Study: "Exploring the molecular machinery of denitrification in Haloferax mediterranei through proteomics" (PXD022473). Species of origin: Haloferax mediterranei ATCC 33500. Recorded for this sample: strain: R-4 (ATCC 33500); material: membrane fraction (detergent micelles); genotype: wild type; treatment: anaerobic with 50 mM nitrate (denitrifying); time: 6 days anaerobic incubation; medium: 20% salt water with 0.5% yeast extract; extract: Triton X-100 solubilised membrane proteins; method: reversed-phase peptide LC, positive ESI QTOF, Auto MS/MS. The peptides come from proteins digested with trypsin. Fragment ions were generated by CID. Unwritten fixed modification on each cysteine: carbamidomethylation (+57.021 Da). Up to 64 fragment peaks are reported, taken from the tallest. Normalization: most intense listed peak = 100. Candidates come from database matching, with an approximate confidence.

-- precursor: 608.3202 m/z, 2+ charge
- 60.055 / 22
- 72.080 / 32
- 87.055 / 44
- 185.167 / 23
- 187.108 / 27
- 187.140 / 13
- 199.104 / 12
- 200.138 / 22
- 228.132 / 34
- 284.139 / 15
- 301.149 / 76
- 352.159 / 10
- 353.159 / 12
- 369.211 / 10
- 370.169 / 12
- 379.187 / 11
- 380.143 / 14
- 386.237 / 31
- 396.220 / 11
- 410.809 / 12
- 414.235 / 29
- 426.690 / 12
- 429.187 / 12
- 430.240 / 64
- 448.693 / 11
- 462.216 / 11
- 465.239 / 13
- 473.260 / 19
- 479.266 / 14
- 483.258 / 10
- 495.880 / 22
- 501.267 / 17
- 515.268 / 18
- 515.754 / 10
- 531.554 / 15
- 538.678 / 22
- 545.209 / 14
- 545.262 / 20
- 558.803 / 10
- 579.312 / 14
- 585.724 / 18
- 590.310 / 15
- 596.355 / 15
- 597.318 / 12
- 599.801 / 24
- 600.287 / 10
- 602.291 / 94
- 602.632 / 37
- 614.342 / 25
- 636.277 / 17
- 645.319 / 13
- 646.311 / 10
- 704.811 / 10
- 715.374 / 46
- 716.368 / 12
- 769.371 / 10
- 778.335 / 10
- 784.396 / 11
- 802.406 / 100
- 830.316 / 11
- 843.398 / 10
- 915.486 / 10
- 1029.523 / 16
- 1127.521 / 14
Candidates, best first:
1. VSNLSIGDPTGR - 98%
Modifications: none
Formula: C50H86N16O19
Share of listed intensity explained: 58%
Bonds covered: 7 of 11
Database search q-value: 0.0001
Ion assignments:
ion	m/z
y8	802.406
y6	602.291
b3	301.149
y4	430.240
y7	715.374
immonium N	87.055
int(NL)	228.132
immonium V	72.080
a4	386.237
b4	414.235
b2	187.108
b6	614.342
p-NH3 2+	599.801
int(NL-CO)	200.138
y5	545.262
y10 2+	515.268
b5	501.267
y10	1029.523
b6-NH3	597.318
y8-H2O	784.396
b4-H2O	396.220
b8-NH3	769.371
b5-H2O	483.258
y9	915.486